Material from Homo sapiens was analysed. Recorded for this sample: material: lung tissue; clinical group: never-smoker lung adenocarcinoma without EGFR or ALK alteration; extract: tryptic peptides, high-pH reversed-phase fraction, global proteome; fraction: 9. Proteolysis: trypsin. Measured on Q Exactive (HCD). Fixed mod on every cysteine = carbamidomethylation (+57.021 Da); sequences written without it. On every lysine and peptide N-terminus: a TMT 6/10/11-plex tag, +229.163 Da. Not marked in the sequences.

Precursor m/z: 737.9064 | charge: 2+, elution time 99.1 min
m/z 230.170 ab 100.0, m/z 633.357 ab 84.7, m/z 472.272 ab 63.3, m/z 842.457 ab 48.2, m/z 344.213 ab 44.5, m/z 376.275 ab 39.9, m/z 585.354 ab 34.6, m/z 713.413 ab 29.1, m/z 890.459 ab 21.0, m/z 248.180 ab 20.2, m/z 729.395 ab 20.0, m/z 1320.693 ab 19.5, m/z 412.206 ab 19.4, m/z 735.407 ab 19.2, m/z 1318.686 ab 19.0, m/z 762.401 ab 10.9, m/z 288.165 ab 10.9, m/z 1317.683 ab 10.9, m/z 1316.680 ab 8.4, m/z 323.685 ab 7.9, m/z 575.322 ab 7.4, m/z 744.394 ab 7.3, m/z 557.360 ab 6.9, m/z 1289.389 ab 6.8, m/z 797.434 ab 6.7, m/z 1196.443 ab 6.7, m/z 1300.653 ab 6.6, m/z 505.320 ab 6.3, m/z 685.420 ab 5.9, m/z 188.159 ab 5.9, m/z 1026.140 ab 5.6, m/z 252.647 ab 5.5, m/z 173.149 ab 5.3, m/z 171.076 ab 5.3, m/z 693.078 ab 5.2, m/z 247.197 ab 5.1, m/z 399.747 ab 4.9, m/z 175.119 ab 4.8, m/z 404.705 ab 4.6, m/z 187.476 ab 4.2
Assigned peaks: {"230.170": "intact tag", "344.213": "b1", "376.275": "y1", "472.272": "b2", "557.360": "a3", "585.354": "b3", "633.357": "y3", "685.420": "a4", "713.413": "b4", "729.395": "precursor-NH3++", "744.394": "y4-H2O", "762.401": "y4", "842.457": "b5", "890.459": "y5"}
Best match: NQIQEPCK
Estimated confidence: 99%
PTMs: only the fixed ones | Elemental formula: C57[13C]8H109N15[15N]2O19S | Monoisotopic mass: 1473.8015 Da | Error: -2.2 ppm | Share of listed intensity explained: 69% | Protein match: Interferon-induced helicase C domain-containing protein 1 (IFIH1, Q9BYX4) | Observed mass: 1473.798 Da | Stretches of unproven order: P6-C7